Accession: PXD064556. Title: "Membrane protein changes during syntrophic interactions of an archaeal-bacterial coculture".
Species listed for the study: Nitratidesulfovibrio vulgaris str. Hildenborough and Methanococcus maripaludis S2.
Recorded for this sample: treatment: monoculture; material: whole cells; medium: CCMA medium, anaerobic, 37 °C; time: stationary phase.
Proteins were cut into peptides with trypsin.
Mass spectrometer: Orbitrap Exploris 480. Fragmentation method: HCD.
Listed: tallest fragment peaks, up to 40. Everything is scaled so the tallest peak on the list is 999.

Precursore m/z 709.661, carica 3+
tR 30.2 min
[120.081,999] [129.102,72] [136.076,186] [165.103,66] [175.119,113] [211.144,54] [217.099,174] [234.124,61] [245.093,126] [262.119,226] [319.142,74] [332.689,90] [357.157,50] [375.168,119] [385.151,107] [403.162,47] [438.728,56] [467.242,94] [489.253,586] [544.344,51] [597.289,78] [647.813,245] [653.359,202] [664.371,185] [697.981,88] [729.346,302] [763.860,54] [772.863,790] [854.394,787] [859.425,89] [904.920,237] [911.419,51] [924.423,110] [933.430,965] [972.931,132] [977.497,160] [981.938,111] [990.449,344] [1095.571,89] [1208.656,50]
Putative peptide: FNGTYSYTTDTPDFWRR (very high, 99%)
Elemental formula: C97H131N25O30
Explained intensity: 83%
Bonds covered: 12 of 16
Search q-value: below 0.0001
Protein match: Hydroxymethylglutaryl-CoA synthase (MMP1211, Q6LXY3)
Protein positions: 176-192
Order not fixed by the main ion series: T9-D10, P12-D13, F14-R16
Identified fragments:
120.081,imm. F
136.076,imm. Y
175.119,y1
234.124,a2
245.093,b2-NH3
262.119,b2
319.142,b3
332.689,y4(2+)
403.162,b4-NH3
438.728,y6(2+)
489.253,y7(2+)
597.289,y9(2+)
647.813,y10(2+)
664.371,y4
729.346,y11(2+)
763.860,y12-H2O(2+)
772.863,y12(2+)
854.394,y13(2+)
859.425,y6-NH3
904.920,y14(2+)
924.423,y15-H2O(2+)
933.430,y15(2+)
977.497,y7
981.938,y16-NH3(2+)
990.449,y16(2+)